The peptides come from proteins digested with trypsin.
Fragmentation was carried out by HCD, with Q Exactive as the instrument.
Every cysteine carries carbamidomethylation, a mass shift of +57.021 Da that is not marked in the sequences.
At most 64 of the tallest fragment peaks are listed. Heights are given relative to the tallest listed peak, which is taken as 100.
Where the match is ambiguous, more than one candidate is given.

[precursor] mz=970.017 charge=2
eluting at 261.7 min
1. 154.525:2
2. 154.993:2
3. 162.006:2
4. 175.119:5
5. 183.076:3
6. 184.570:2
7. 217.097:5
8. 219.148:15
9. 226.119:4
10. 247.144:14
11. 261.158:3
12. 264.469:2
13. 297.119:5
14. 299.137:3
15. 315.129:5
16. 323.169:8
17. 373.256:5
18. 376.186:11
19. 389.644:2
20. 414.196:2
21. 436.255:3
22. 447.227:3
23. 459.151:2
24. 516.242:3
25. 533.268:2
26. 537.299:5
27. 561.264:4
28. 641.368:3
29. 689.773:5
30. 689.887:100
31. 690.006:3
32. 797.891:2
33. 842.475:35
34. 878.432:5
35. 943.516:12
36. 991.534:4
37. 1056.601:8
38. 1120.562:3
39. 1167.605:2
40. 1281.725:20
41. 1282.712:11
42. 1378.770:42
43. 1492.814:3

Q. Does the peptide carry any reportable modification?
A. No modification to report.

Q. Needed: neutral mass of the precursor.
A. 1938.019 Da, i.e. (m/z − 1.00728) × 2.

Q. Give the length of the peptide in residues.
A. It has 18 residues.

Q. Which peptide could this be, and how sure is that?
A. FVEANPPQLTPGLSDVVR
How sure: 0.99

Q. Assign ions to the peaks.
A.
mz,ion
175.119,y1
219.148,a2
226.119,int PQ
247.144,b2
297.119,int EAN-H2O
315.129,int EAN
323.169,int PPQ
373.256,y3
376.186,b3
414.196,int VEAN
436.255,int PPQL
447.227,b4
533.268,a5
537.299,int PPQLT
561.264,b5
641.368,y12++
689.887,y13++
842.475,y8
943.516,y9
1056.601,y10
1281.725,y12
1378.770,y13
1492.814,y14